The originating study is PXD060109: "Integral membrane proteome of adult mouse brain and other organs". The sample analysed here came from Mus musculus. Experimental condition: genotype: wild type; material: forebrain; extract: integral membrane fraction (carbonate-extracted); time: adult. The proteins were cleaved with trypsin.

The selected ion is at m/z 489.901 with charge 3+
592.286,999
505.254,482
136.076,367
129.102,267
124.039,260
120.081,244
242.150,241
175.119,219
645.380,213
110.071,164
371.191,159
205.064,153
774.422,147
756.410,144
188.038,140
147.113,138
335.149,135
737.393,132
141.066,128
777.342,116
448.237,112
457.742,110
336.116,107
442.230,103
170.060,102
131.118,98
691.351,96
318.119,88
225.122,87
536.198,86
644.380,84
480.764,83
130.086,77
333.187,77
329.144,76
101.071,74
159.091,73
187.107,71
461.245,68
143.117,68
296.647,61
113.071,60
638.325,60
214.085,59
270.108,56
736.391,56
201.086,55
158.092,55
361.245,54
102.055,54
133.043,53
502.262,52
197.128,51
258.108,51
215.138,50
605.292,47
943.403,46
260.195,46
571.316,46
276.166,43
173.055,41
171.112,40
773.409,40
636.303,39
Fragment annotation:
175.119: y1 +R
335.149: y2 +C(cam)
448.237: y3 +L
505.254: y4 +G
592.286: y5 +S
296.647: y5(2+)
691.351: y6 +V
242.150: b2 +IQ
371.191: b3 +E
442.230: b4 +A
605.292: b5 +Y
777.342: b7 +GD
158.092: y1-NH3
318.119: y2-NH3
225.122: b2-NH3
143.117: internal GL-CO
171.112: internal GL
173.055: internal GD
187.107: internal VS
201.086: internal EA
258.108: internal QE
329.144: internal QEA
336.116: internal YGD
101.071: Imm-Q
102.055: Imm-E
133.043: Imm-C(cam)
136.076: Imm-Y
First choice: IQEAYGDVSGLC(cam)R (confidence 99%)
Calculated mass: 1466.6824 Da | Matched intensity: 52% | Bonds covered: 10 of 12 | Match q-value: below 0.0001 | From protein: Calcium-transporting ATPase (Atp2b3, Q0VF55) | Residues: 49-61 | Neutral mass: 1466.681 Da | Order not fixed by the main ion series: I1-Q2, G6-D7